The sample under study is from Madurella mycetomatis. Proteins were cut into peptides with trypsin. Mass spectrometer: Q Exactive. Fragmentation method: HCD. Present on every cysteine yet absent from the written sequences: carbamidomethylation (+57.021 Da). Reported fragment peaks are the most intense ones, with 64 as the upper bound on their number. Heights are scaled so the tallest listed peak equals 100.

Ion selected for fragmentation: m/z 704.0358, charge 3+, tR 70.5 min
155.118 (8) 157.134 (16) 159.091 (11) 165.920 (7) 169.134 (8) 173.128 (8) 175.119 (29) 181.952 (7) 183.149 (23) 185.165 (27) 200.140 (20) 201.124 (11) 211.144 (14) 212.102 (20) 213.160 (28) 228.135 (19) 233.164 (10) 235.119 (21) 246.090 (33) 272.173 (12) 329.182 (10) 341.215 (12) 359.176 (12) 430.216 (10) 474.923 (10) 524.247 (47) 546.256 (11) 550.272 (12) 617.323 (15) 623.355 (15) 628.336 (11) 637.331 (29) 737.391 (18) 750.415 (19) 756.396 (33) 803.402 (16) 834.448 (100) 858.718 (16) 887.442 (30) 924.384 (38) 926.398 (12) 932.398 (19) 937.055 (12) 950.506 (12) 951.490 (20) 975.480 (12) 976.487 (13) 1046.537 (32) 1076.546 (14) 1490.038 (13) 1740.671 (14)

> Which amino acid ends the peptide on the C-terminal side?
Arginine, written R.

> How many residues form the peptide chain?
Residues: 19.

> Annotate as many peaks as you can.
y7 834.448
b5 524.247
y9 1046.537
y1 175.119
b6 637.331
b9 951.490
b7 750.415
y6 737.391
y5 623.355

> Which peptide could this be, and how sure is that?
  DSLHAIINSLPDPNYATLR (0.99)

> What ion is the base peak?
mz=834.448; ion=y7; description=the last 7 residues (PNYATLR), charge 1+

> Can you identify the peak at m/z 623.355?
m/z: 623.355 | Ion: y5 | Description: the last 5 residues (YATLR), charge 1+

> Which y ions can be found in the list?
y1, y5, y6, y7 and y9.

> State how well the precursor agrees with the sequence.
The error is 0.0 ppm relative to the theoretical m/z of 704.0358.